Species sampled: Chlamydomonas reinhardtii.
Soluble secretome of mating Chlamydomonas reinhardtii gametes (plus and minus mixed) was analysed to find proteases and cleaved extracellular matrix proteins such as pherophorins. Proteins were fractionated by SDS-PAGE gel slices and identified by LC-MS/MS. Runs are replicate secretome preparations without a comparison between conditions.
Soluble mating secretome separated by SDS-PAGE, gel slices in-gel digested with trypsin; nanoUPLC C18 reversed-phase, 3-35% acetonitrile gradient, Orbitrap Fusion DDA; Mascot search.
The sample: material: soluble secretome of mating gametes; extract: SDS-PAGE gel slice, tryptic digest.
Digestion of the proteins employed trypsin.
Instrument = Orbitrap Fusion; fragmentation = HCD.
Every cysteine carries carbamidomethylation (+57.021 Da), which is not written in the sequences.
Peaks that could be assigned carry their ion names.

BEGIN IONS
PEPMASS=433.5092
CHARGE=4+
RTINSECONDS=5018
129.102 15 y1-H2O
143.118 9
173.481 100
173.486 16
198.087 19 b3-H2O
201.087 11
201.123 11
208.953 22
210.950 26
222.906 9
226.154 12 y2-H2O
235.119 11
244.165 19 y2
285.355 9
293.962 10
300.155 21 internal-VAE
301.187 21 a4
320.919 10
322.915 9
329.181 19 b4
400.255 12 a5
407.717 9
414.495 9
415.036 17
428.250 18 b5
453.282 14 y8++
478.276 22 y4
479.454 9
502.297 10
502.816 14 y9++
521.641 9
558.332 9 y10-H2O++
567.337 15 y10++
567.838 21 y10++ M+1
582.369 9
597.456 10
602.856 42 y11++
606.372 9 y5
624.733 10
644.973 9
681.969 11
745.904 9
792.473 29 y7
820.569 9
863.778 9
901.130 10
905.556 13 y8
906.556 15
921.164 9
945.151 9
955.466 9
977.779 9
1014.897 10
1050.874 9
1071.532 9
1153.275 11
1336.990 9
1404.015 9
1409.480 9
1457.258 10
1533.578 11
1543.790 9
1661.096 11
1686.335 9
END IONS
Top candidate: ASGLVVAEVLSVKPHPK, high
Calculated mass: 1730.0091 Da
Precursor error: -0.8 ppm
Explained intensity: 38%
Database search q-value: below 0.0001
Taxon: Chlamydomonas reinhardtii
Order not fixed by the main ion series: A1-L4, S11-V12, P14-H15, P16-K17